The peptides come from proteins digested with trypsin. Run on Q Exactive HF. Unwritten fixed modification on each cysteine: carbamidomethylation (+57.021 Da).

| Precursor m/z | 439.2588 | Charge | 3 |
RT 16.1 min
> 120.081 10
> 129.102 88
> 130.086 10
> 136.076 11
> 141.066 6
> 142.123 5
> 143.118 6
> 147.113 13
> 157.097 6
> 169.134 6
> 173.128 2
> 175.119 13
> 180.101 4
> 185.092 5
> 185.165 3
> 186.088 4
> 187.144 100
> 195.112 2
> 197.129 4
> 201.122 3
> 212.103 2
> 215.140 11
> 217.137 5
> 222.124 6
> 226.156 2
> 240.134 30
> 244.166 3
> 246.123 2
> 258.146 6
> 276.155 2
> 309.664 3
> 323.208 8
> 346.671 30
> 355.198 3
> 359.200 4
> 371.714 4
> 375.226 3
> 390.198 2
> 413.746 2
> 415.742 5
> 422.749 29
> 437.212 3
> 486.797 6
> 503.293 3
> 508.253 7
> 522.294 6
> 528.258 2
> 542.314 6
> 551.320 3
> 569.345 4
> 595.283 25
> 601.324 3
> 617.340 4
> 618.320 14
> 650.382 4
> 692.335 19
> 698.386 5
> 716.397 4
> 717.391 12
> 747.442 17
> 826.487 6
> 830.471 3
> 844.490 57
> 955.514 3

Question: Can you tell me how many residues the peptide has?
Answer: 11 residues.

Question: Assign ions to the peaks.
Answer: 147.113 = y1, 276.155 = y2, 375.226 = y3, 522.294 = y4, 650.382 = y5, 747.442 = y6, 844.490 = y7, 422.749 = y7++, 486.797 = y8++, 551.320 = y9++, 215.140 = b2, 129.102 = y1-H2O, 130.086 = y1-NH3, 258.146 = y2-H2O, 826.487 = y7-H2O, 413.746 = y7-H2O++, 542.314 = y9-H2O++, 197.129 = b2-H2O, 187.144 = a2, 195.112 = int PP, 226.156 = int KP, 323.208 = int KPP, 355.198 = int EKP, 569.345 = int PPKFV, 698.386 = int PPKFVE, 120.081 = immonium F

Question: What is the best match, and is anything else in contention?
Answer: TIEKPPKFVEK (secure)

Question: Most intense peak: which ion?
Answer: The peak at m/z 187.144 is assigned to a2, which represents the first 2 residues (TI), charge 1+, minus CO.

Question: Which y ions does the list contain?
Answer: y1, y2, y3, y4, y5, y6, y7, y8 and y9.

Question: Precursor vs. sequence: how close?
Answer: Error in ppm: -0.1 (calculated m/z 439.2589).